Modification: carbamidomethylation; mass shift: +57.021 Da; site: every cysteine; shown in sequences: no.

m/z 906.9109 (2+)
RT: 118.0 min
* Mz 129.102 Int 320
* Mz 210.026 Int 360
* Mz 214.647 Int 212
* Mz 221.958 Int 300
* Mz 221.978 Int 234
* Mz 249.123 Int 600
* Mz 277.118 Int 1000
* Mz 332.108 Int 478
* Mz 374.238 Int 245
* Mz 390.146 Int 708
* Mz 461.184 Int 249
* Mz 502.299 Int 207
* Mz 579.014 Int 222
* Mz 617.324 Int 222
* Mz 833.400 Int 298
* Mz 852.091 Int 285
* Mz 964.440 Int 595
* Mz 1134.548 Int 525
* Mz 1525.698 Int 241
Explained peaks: 374.238 is y3 | 502.299 is y4 | 617.324 is y5 | 833.400 is y7 | 964.440 is y8 | 1134.548 is y10 | 277.118 is b2 | 129.102 is y1-18 | 390.146 is b3-18 | 461.184 is b4-18 | 249.123 is a2 | 332.108 is SED internal
Likeliest peptide: EFMAAEGIMSEDQLNK (confidence 90%)
Modifications: none
Precursor error: +0.1 ppm
Backbone bonds with an ion: 7 of 15
Precursor neutral mass: 1811.807 Da

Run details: Species listed for the study: Leishmania tarentolae and Trypanosoma cruzi cruzi. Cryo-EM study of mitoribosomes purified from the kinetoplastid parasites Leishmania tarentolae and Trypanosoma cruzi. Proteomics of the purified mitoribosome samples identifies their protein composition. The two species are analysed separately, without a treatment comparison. Protein cleavage by trypsin. The instrument in this experiment was Q Exactive.